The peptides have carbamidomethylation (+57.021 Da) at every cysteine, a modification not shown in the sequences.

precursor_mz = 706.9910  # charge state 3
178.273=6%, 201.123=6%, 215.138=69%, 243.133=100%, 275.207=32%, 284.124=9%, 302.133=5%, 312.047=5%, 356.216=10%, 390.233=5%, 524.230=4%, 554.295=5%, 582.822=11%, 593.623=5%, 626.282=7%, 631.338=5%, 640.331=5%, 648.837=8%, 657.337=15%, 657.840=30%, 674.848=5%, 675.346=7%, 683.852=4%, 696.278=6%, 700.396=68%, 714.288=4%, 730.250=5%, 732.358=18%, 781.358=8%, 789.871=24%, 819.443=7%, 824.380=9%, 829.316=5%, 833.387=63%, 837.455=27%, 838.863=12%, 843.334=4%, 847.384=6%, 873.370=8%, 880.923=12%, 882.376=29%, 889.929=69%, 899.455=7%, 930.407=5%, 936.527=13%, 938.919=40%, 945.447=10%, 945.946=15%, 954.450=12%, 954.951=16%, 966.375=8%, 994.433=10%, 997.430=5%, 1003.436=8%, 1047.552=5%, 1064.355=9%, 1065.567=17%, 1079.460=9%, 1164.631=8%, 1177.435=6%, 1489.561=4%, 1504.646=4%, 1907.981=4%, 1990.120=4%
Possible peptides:
* IELSDDS(ph)DVEVHPNVDKK [confident, 99%]
Chemical formula: C86H140N23O37P | Calculated monoisotopic mass: 2117.9518 Da | Share of listed intensity explained: 75% | Stretches of unproven order: D5-S7, P13-V15
Assigned peaks: 243.13 (b2), 889.93 (y16-H3PO4++), 215.14 (a2), 700.40 (y6), 833.39 (y15-H3PO4++), 938.92 (y16++), 275.21 (y2), 882.38 (y15++), 837.46 (y7), 789.87 (y14-H3PO4++), 732.36 (y13-H3PO4++), 1065.57 (y9), 954.95 (y17-H3PO4++ isotope), 936.53 (y8), 954.45 (y17-H3PO4++), 838.86 (y14++), 582.82 (y10++), 356.22 (b3), 994.43 (y17-H2O++), 873.37 (y15-H2O++), 1003.44 (y17++), 1164.63 (y10), 626.28 (y16+++), 675.35 (y12-H3PO4++ isotope), 819.44 (y7-H2O), 201.12 (int LS), 930.41 (y16-NH3++), 390.23 (y3), 640.33 (y11++), 1047.55 (y9-H2O), 554.30 (int PNVDK), 674.85 (y12-H3PO4++)

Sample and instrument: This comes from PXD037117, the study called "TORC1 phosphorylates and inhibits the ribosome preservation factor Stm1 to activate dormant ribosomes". The study's record names Saccharomyces cerevisiae and Homo sapiens. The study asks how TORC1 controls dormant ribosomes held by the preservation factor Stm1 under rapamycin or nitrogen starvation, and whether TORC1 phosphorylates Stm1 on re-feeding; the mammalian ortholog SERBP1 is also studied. Sample conditions: extract: phosphopeptides (Fe(III)-IMAC enrichment). Mass spectrometer used: Orbitrap Fusion Lumos.